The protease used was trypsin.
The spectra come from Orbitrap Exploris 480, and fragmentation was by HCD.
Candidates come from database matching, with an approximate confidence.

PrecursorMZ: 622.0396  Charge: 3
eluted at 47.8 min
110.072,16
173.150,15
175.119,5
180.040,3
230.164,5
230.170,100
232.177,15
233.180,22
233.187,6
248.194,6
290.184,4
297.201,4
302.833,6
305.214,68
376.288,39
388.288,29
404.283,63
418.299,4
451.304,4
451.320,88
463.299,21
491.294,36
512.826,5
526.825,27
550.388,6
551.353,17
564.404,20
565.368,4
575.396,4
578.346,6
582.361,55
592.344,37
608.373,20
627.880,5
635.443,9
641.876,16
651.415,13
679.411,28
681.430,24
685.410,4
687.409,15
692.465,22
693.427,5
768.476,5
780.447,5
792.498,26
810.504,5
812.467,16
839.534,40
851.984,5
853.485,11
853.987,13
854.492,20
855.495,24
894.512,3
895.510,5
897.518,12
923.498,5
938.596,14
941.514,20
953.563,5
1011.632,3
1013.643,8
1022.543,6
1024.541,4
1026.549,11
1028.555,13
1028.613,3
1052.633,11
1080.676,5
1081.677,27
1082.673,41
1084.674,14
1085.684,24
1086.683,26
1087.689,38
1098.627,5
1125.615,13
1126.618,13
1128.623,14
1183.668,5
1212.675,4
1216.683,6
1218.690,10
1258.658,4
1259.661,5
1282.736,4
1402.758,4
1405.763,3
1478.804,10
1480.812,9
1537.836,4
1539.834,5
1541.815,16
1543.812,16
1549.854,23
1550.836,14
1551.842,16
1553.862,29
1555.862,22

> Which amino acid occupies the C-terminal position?
The residue is lysine (K).

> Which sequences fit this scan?
[TMTpro]-WK[TMTpro]EMVMK[TMTpro]
Reliability: 0.99

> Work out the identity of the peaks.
[(451.320, "y1"), (305.214, "intact tag"), (582.361, "y2"), (592.344, "b4++"), (491.294, "b1"), (526.825, "b3++"), (681.430, "y3"), (463.299, "a1"), (941.514, "y5"), (812.467, "y4"), (641.876, "b5++"), (687.409, "y6++"), (1052.633, "b3"), (1183.668, "b4"), (923.498, "y5-H2O"), (1282.736, "b5")]

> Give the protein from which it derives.
Inorganic pyrophosphatase 2, mitochondrial (Ppa2, Q91VM9), residues 270 to 276.

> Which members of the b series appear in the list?
b1, b3, b4 and b5.